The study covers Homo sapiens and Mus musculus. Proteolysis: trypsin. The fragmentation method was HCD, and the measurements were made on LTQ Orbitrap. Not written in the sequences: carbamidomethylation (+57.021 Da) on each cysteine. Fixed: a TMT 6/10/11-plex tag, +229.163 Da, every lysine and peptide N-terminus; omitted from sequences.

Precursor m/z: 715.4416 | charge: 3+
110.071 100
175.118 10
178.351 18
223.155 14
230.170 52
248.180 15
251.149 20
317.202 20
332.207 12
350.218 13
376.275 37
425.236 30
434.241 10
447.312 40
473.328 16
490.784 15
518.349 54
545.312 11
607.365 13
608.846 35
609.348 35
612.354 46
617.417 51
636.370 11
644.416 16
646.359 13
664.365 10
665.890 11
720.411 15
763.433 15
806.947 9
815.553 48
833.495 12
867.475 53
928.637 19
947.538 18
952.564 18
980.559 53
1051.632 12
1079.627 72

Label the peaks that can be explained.
376.275 -> y1; 447.312 -> y2; 518.349 -> y3; 617.417 -> y4; 815.553 -> y6; 928.637 -> y7; 317.202 -> b1; 612.354 -> b4; 867.475 -> b7; 980.559 -> b8; 1079.627 -> b9; 608.846 -> b10 2+; 952.564 -> a8; 1051.632 -> a9; 223.155 -> HL-CO internal; 251.149 -> HL internal; 350.218 -> LVH internal; 110.071 -> immonium H; 230.170 -> whole tag; 609.348 -> b10 2+ isotope

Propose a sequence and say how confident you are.
SPPTPTGLVHLVVVAAK, near certain, 99%

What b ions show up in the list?
b1, b4, b7, b8, b9 and b10.

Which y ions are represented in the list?
y1, y2, y3, y4, y6 and y7.

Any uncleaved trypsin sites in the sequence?
No missed cleavages.